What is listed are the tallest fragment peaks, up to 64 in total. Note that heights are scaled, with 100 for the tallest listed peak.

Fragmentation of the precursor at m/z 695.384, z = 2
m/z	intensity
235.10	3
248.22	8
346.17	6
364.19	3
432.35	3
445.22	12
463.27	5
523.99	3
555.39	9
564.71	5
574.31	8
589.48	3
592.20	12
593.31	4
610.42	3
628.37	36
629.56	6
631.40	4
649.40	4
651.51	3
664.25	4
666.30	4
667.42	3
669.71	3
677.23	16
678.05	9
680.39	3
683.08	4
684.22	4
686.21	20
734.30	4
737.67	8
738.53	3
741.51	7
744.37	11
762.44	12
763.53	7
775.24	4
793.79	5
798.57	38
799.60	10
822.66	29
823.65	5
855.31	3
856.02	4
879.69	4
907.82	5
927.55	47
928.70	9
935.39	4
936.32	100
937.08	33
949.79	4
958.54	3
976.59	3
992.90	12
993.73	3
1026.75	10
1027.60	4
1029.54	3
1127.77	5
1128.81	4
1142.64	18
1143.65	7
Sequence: DFTVEGLPVAITK (confidence 0.99)
Explained intensity: 53%
Backbone bonds with an ion: 9 of 12
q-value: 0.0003
Protein: Zinc-ribbon domain-containing protein (SAMN02745229_03081, A0A1M6B3I8)
Neutral mass: 1388.753 Da
Residues whose order the peaks leave open: D1-F2, P8-V9, T12-K13
Matched peaks: 927.55 (y9) | 798.57 (y8) | 628.37 (y6) | 686.21 (precursor-H2O++) | 1142.64 (b11) | 592.20 (b5) | 445.22 (b4-H2O) | 762.44 (b7) | 744.37 (b7-H2O) | 799.60 (y8 iso1) | 1026.75 (y10) | 928.70 (y9 iso1) | 555.39 (y11-H2O++) | 574.31 (b5-H2O) | 248.22 (y2) | 1143.65 (b11 iso1) | 741.51 (y7) | 763.53 (b7 iso1) | 629.56 (y6 iso1) | 346.17 (b3-H2O) | 463.27 (b4) | 1127.77 (y11) | 593.31 (b5 iso1) | 1027.60 (y10 iso1) | 649.40 (b6) | 1128.81 (y11 iso1) | 1029.54 (b10) | 364.19 (b3) | 235.10 (a2) | 958.54 (b9) | 610.42 (y6-H2O) | 432.35 (y4)

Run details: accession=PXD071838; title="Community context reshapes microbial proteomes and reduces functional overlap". The proteins were cleaved with trypsin. These are CID spectra. Expect fragment mass errors of up to 0.5 m/z.